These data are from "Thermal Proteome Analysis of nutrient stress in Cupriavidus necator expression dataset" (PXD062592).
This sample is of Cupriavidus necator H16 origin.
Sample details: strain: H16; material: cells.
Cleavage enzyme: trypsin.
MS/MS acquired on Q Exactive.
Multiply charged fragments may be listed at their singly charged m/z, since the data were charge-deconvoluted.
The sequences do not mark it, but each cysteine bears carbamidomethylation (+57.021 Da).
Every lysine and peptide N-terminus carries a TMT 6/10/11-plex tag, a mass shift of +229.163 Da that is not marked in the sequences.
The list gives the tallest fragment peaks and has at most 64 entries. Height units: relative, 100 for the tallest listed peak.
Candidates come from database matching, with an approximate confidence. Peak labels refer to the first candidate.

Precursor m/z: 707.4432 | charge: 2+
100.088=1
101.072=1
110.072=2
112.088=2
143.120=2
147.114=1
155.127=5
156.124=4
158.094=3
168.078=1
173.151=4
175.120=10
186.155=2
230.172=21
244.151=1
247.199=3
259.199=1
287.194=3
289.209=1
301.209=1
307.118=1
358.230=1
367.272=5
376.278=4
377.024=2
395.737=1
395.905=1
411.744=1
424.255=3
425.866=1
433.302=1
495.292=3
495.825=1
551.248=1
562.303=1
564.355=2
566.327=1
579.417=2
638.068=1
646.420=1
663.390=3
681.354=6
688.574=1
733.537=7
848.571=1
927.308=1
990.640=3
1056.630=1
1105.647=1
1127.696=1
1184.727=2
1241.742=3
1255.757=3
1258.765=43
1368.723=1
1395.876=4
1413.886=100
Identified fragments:
mz,ion
376.28,y1 +K
733.54,y2 +K
848.57,y3 +D
990.64,y5 +AA
495.83,y5 2+
1127.70,y6 +H
564.36,y6 2+
287.19,b1 +G
424.26,b2 +H
495.29,b3 +A
566.33,b4 +A
681.35,b5 +D
259.20,a1
1413.89,precursor
110.07,immonium H
230.17,cleaved tag
Interpretation: GHAADKK (very likely, 90%)
Chemical formula: C54[13C]12H111N14[15N]3O16
Matched intensity: 56%
Bonds covered: 6 of 6
Measured neutral mass: 1412.872 Da
Stretches of unproven order: none